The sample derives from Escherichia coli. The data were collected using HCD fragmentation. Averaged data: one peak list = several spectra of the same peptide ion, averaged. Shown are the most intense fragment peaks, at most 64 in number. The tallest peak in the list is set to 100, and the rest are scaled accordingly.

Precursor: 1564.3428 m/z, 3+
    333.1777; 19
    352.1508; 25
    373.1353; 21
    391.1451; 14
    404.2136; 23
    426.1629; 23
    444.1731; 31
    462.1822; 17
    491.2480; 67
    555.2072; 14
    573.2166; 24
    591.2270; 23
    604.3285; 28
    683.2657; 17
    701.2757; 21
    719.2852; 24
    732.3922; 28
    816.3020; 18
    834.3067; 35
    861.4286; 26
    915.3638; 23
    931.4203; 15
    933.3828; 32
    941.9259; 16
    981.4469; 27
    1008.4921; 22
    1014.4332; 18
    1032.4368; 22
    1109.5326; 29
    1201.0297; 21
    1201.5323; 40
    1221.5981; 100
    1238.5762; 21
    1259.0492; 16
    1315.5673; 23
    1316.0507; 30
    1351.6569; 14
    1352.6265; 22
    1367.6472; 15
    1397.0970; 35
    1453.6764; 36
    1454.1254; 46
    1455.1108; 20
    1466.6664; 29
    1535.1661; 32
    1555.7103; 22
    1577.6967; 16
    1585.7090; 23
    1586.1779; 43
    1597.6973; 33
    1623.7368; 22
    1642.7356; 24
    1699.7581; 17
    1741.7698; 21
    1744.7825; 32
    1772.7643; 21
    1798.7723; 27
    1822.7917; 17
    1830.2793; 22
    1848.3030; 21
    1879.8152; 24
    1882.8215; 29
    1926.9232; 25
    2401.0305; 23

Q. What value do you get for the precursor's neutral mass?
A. From (m/z − 1.00728) × 3 we get 4690.007 Da.

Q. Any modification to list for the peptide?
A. Yes, it bears oxidation on M13.

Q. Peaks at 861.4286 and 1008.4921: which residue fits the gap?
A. The peaks are 147.0635 apart, matching phenylalanine (F) with residue mass 147.0684.

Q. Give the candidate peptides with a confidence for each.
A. STDSAEGADVVDM[Oxidation]NLTYLYNDGEFWHFMNNETFEQLSADAK
Estimated probability: 0.99

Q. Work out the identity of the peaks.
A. y3 at 333.1777; y4 at 404.2136; y5 at 491.2480; y6 at 604.3285; y7 at 732.3922; y8 at 861.4286; y9 at 1008.4921; y10 at 1109.5326; y11 at 1238.5762; y12 at 1352.6265; y13 at 1466.6664; y14 at 1597.6973; y15 at 1744.7825; y20 at 2401.0305; y20++ at 1201.0297; y22++ at 1315.5673; y23++ at 1397.0970; y25++ at 1535.1661; y26++ at 1585.7090; y29++ at 1772.7643; y30++ at 1830.2793; y31++ at 1879.8152; b4 at 391.1451; b5 at 462.1822; b6 at 591.2270; b8 at 719.2852; b9 at 834.3067; b10 at 933.3828; b11 at 1032.4368; b4-H2O at 373.1353; b5-H2O at 444.1731; b6-H2O at 573.2166; b8-H2O at 701.2757; b9-H2O at 816.3020; b10-H2O at 915.3638; b11-H2O at 1014.4332; y20++ isotope at 1201.5323; y22++ isotope at 1316.0507

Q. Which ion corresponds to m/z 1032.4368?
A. What appears at m/z 1032.4368 is b11, namely the first 11 residues (STDSAEGADVV), charge 1+.

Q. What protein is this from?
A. Elongation factor P (efp, P0A6N4), residues 58 to 98.